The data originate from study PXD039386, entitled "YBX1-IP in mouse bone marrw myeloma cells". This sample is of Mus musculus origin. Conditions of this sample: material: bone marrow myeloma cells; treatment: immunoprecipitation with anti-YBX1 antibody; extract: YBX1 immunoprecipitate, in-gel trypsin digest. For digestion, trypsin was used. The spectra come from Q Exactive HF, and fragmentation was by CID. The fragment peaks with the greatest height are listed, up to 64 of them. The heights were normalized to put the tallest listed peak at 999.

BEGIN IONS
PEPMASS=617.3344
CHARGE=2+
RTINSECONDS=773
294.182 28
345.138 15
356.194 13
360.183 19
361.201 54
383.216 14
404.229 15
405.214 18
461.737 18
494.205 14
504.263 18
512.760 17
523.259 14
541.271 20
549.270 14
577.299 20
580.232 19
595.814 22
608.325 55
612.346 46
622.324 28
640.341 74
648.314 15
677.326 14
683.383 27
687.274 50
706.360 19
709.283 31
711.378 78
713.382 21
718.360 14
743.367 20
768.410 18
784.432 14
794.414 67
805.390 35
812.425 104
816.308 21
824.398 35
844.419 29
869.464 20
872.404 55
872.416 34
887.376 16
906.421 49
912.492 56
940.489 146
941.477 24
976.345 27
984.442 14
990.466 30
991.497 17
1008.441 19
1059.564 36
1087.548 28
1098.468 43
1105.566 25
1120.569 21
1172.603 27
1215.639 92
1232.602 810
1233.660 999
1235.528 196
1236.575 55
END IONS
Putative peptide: RPE(+57.02)TVATQFK
Chance of being right: 45%
Other candidates: (+57.02)-RPETVATQFK 15%; other 40%
Precursor neutral mass: 1232.654 Da
Peak identities for the first candidate:
y2 294.182
b4 541.271
b5 640.341
b6 711.378
b6^2 356.194
b7 812.425
b8 940.489
b9 1087.548
y3-H2O 404.229
y3-NH3 405.214
y5-NH3 577.299
y9-H2O 1059.564
b4-H2O 523.259
b5-H2O 622.324
b7-H2O 794.414
b8-H2O^2 461.737
a5 612.346
a6 683.383
a7 784.432
a8 912.492
precursor-H2O^2 608.325
precursor 1233.660